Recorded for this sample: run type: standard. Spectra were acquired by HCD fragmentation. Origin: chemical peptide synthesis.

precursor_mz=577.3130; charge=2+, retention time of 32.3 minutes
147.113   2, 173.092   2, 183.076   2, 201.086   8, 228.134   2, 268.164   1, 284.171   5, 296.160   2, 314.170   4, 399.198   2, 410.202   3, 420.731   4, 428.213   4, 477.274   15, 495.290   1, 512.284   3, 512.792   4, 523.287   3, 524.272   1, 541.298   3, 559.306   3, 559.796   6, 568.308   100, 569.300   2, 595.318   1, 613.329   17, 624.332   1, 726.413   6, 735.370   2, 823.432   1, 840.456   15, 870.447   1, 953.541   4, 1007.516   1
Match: EAINITLDHK
Chance of being right: 99%
Modifications: none
Elemental formula: C50H84N14O17
Precursor error: -2.1 ppm
Matched intensity: 94%
Residues whose order the peaks leave open: none
Peaks accounted for:
147.113   2 = y1, 173.092   2 = a2, 183.076   2 = b2-H2O, 201.086   8 = b2, 228.134   2 = int. IN, 268.164   1 = n/a, 284.171   5 = y2, 296.160   2 = b3-H2O, 314.170   4 = b3, 399.198   2 = y3, 410.202   3 = b4-H2O, 420.731   4 = y7^2+, 428.213   4 = b4, 477.274   15 = y8^2+, 495.290   1 = n/a, 512.284   3 = y4, 512.792   4 = y9^2+, 523.287   3 = b5-H2O, 524.272   1 = b5-NH3, 541.298   3 = b5, 559.306   3 = n/a, 559.796   6 = n/a, 568.308   100 = p-H2O^2+, 569.300   2 = n/a, 595.318   1 = y5-H2O, 613.329   17 = y5, 624.332   1 = b6-H2O, 726.413   6 = y6, 735.370   2 = n/a, 823.432   1 = y7-NH3, 840.456   15 = y7, 870.447   1 = b8, 953.541   4 = y8, 1007.516   1 = b9